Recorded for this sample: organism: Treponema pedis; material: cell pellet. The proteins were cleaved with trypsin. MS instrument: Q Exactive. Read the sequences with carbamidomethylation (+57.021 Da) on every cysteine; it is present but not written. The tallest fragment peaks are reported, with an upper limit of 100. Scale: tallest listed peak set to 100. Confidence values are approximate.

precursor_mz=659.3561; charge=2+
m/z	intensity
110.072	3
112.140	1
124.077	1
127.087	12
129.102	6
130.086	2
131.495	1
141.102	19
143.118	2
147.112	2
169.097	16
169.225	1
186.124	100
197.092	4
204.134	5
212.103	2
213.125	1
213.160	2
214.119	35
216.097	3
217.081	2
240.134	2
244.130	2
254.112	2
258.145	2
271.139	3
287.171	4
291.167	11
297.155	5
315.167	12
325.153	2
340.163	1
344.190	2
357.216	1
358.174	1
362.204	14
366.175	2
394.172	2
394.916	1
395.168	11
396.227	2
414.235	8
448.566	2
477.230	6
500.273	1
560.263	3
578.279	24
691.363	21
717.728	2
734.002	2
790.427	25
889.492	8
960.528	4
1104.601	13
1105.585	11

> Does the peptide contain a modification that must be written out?
None.

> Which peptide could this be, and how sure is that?
NVGSAVVITDASGK
Est. probability: 0.99
Lower-ranked matches: none found

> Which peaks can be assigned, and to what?
a2 (186.12); b2 (214.12); y8 (790.43); y6 (578.28); y7 (691.36); y4 (362.20); y12 (1104.60); internal VGSA (315.17); y3 (291.17); y9 (889.49); y5 (477.23); y1-H2O (129.10); y2 (204.13); b2-NH3 (197.09); y10 (960.53); internal GSA (216.10); b3 (271.14); y6-H2O (560.26); internal TD (217.08); y4-H2O (344.19); y1 (147.11); internal SAV-H2O (240.13); b3-NH3 (254.11); y1-NH3 (130.09); internal SAV (258.15); internal VGS (244.13); internal VI (213.16); internal SAVV (357.22); b4-H2O (340.16); b4 (358.17)